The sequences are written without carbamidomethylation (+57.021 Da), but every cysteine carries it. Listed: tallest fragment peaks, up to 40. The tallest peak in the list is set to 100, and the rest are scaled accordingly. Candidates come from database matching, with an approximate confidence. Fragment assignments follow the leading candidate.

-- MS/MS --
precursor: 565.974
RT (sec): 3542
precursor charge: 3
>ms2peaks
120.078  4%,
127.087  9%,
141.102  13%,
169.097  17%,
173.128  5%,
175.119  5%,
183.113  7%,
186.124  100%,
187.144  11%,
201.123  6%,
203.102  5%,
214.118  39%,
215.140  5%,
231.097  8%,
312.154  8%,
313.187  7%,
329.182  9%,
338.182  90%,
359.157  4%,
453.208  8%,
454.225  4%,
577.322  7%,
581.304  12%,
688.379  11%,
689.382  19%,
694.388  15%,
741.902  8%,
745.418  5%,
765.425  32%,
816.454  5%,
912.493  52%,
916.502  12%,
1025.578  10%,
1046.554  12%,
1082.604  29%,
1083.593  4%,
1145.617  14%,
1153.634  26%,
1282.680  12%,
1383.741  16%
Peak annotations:
175.119	y1
338.182	y2
453.208	y3
581.304	y4
694.388	y5
765.425	y6
912.493	y7
1025.578	y8
1082.604	y9
1153.634	y10
577.322	y10^2+
1282.680	y11
741.902	y13^2+
214.118	b2
313.187	b3
186.124	a2
173.128	int VT-28
183.113	int VT-18
201.123	int VT
203.102	int TE-28
231.097	int TE
359.157	int TEAG
120.078	Imm-F
Rank 1: NVVTEAGLFAIKDYR - almost certain
Elemental formula: C77H122N20O23
Cleavages seen: 13 of 14
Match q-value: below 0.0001
Protein: AAA+ ATPase domain-containing protein (SMACR_00315, A0A8S9A1C7)
Position in protein: 346-360
Taxon: Sordaria macrospora
Measured neutral mass: 1694.900 Da

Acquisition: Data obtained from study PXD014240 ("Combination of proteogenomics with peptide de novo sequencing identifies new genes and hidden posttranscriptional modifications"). This one is from Sordaria macrospora. Sample conditions: strain: R19027 (wild type); genotype: wild type; genome: PRJNA391581; material: mycelium; time: 7 days; medium: BMM liquid medium; method: trypsin digestion, pH 8. The enzyme used for digestion was trypsin.